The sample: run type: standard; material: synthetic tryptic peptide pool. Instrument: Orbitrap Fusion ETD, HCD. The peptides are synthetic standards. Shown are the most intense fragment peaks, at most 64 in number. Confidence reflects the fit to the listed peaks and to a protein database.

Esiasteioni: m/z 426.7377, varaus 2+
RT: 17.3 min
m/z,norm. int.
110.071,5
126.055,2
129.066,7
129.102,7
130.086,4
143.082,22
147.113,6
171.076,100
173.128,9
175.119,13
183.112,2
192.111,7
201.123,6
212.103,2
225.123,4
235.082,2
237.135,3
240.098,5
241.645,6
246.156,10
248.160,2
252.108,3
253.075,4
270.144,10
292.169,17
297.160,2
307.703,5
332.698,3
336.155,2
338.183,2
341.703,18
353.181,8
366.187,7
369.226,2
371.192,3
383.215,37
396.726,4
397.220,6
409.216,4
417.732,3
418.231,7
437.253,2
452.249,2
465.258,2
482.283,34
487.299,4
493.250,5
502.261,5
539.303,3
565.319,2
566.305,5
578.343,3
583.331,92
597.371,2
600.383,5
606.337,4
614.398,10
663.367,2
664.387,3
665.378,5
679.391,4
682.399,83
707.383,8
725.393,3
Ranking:
1) (+42.01)-QVTVHAR	very likely, 90%
Modified residues: acetylation on the N-terminus
Molecular formula: C36H61N13O11
Calculated mass: 851.4614 Da
Mass error: -0.6 ppm
Bonds covered: 6 of 6
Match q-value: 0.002
Measured neutral mass: 851.461 Da
Residues the ladder does not order: none
Peaks accounted for: 175.119 (y(1)), 246.156 (y(2)), 383.215 (y(3)), 482.283 (y(4)), 241.645 (y(4)++), 583.331 (y(5)), 292.169 (y(5)++), 682.399 (y(6)), 341.703 (y(6)++), 171.076 (b(1)), 270.144 (b(2)), 371.192 (b(3)), 366.187 (y(3)-NH3), 465.258 (y(4)-NH3), 565.319 (y(5)-H2O), 566.305 (y(5)-NH3), 664.387 (y(6)-H2O), 665.378 (y(6)-NH3), 332.698 (y(6)-H2O++), 353.181 (b(3)-H2O), 452.249 (b(4)-H2O), 143.082 (a(1)), 417.732 (precursor-H2O++), 173.128 (internal-VT-CO), 183.112 (internal-VT-H2O), 201.123 (internal-VT), 237.135 (internal-VH), 338.183 (internal-TVH), 409.216 (internal-TVHA), 437.253 (internal-VTVH), 110.071 (imm. H)